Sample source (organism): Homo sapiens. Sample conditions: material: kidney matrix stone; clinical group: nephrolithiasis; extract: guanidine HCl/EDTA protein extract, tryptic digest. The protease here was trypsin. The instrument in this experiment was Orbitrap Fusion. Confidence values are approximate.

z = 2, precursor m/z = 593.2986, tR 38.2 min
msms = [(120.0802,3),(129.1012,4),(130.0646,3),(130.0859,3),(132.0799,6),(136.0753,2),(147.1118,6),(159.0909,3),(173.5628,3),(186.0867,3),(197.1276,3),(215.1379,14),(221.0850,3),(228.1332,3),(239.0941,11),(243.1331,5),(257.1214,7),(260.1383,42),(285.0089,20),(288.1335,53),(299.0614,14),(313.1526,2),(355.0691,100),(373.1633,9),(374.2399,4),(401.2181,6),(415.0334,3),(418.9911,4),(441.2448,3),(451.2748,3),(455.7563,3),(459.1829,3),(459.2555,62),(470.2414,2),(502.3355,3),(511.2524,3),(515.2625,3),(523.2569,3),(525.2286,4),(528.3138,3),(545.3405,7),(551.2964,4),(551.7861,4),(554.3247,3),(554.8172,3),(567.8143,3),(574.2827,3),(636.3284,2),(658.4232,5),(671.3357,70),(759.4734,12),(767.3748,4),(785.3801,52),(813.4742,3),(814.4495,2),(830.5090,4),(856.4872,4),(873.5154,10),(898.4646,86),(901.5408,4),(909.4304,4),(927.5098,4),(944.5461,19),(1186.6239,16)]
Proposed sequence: TWLNPDPSQK
Estimated probability: 99%
Modified residues: none | Chemical formula: C53H80N14O17 | Theoretical neutral mass: 1184.5826 Da | Precursor mass error: +0.1 ppm | Explained intensity: 54% | Bond coverage: 6 of 9 | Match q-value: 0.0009 | Protein match: Osteopontin (SPP1, P10451) | Protein positions: 42-51 | Species: Homo sapiens | Observed mass: 1184.583 Da | Order taken from the database: T1-W2, P7-Q9
What each peak is:
* 129.1012 = y1-18
* 130.0859 = y1-17
* 147.1118 = y1
* 159.0909 = imm W
* 228.1332 = int LN
* 260.1383 = a2
* 288.1335 = b2
* 313.1526 = int PSQ
* 401.2181 = b3
* 441.2448 = y4-18
* 459.2555 = y4
* 515.2625 = b4
* 525.2286 = int PDPSQ
* 574.2827 = y5
* 671.3357 = y6
* 767.3748 = y7-18
* 785.3801 = y7
* 898.4646 = y8